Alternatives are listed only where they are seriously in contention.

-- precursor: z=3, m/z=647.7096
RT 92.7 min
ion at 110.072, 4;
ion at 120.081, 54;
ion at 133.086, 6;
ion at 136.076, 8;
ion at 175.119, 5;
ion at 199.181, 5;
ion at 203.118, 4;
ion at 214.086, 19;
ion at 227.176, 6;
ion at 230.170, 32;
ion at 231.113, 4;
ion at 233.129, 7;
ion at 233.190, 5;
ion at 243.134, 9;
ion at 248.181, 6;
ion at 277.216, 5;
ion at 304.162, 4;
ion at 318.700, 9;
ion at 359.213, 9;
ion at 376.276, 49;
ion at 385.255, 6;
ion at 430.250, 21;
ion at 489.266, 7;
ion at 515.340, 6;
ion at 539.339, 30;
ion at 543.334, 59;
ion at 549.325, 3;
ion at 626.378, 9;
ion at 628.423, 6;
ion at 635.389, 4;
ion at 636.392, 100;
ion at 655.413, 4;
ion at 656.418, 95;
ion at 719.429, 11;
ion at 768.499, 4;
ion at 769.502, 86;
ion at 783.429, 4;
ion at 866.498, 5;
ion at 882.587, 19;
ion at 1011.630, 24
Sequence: [TMT6plex]-EALILLEFM[Oxidation]PYK[TMT6plex]
Probability correct: 99%
PTMs: a TMT 6/10/11-plex tag on the N-terminus, oxidation on M9 and a TMT 6/10/11-plex tag on K12
Formula: C87[13C]8H151N15[15N]2O23S
Mass error: -1.5 ppm
Explained intensity: 87%
Bonds covered: 11 of 11
Taxon: Synechococcus elongatus
Neutral mass: 1940.107 Da
Matched peaks: 636.392 -> y3, 656.418 -> b4, 769.502 -> b5, 543.334 -> b3, 120.081 -> imm(F), 376.276 -> y1, 230.170 -> cleaved tag, 539.339 -> y2, 1011.630 -> b7, 430.250 -> b2, 882.587 -> b6, 719.429 -> y4-CH4SO, 626.378 -> p-CH4SO+++, 243.134 -> int LE, 318.700 -> y3++, 359.213 -> b1, 136.076 -> imm(Y), 628.423 -> a4, 515.340 -> a3, 227.176 -> int LI, 866.498 -> y5-CH4SO, 199.181 -> int LI-CO, 783.429 -> y4

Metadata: The sample was sourced from Synechococcus elongatus PCC 7942 = FACHB-805. Recorded for this sample: strain: PCC 7942; method: TMT labelling, nanoLC-MS/MS Q Exactive HF-X, HCD DDA; mixed conditions: uninduced, 2 h induced, 4 h induced degron system (3 replicates each). The enzyme used for digestion was trypsin.